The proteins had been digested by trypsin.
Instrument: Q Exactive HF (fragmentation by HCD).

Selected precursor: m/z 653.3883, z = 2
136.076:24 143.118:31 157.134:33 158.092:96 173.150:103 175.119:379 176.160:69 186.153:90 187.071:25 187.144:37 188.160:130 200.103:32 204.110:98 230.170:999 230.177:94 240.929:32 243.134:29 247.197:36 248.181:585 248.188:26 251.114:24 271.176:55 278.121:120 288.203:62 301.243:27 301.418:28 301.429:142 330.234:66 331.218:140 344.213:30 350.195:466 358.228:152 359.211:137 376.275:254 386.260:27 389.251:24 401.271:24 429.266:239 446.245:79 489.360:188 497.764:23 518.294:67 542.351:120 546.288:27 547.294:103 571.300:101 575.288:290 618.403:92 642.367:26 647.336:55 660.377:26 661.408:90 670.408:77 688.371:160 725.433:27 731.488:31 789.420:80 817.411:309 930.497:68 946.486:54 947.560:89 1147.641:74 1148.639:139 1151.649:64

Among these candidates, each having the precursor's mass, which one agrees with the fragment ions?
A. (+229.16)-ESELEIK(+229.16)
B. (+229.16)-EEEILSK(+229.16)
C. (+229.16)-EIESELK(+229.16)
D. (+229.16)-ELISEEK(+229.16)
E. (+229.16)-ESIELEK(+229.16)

Pick A, (+229.16)-ESELEIK(+229.16).

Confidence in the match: 99%
Peak annotations: 230.170: cleaved tag, 817.411: b5, 575.288: b3, 376.275: y1, 489.360: y2, 688.371: b4, 331.218: a1, 359.211: b1, 547.294: a3, 618.403: y3, 947.560: y6, 789.420: a5, 446.245: b2, 930.497: b6, 731.488: y4, 660.377: a4